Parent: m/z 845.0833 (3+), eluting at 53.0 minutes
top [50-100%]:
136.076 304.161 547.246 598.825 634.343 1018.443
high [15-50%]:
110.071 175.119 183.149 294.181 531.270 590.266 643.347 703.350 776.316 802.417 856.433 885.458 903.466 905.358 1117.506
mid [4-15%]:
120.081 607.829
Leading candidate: SLDHHIVTPLTAMVIENDAGDER
Probability: 0.99
Formula: C107H173N31O38S; Calculated monoisotopic mass: 2532.2279 Da; Precursor mass error: +0.1 ppm; Cleavages seen: 13 of 22; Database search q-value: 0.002; Protein: Inter-alpha-trypsin inhibitor heavy chain H2 (Itih2, Q61703); Species: Mus musculus; Order not fixed by the main ion series: S1-H5, P9-T11, N17-D18, A19-D21
Peak identities: 110.071 Imm-H; 175.119 y(1)+; 304.161 y(2)+; 547.246 y(5)+; 590.266 b(5)+; 598.825 b(11)-H2O++; 607.829 b(11)++; 634.343 b(12)-H2O++; 643.347 b(12)++; 703.350 b(6)+; 776.316 y(7)+; 802.417 b(7)+; 885.458 b(8)-H2O+; 903.466 b(8)+; 905.358 y(8)+; 1018.443 y(9)+; 1117.506 y(10)+

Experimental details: Organism: Mus musculus. Conditions of this sample: strain: CD1; material: plasma; extract: heparin-bound fraction; health: normal pancreas. Digestion enzyme: trypsin. The mass spectrometer was Q Exactive.